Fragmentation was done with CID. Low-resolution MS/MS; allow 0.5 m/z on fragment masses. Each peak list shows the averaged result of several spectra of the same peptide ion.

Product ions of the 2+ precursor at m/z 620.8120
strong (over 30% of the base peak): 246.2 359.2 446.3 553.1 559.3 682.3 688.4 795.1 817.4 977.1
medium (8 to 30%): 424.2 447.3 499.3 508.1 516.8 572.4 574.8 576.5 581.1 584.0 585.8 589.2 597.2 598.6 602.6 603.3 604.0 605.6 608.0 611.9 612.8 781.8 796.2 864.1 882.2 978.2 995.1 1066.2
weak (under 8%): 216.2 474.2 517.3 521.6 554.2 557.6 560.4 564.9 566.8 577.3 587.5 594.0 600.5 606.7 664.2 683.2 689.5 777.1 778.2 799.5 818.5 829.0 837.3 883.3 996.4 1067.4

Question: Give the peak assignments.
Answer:
246.2,y2 +AR
359.2,y3 +I
446.3,y4 +S
559.3,y5 +L
688.4,y6 +E
817.4,y7 +E
516.8,y9++ +SQ
424.2,b4
553.1,b5 +E
682.3,b6 +E
795.1,b7 +L
882.2,b8 +S
799.5,y7-H2O
664.2,b6-H2O
611.9,precursor-H2O++
447.3,y4 iso1
554.2,b5 iso1
560.4,y5 iso1
683.2,b6 iso1
689.5,y6 iso1
796.2,b7 iso1
818.5,y7 iso1
883.3,b8 iso1

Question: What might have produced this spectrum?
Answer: Q(-17.03)PSQEELSIAR (very high, 99%)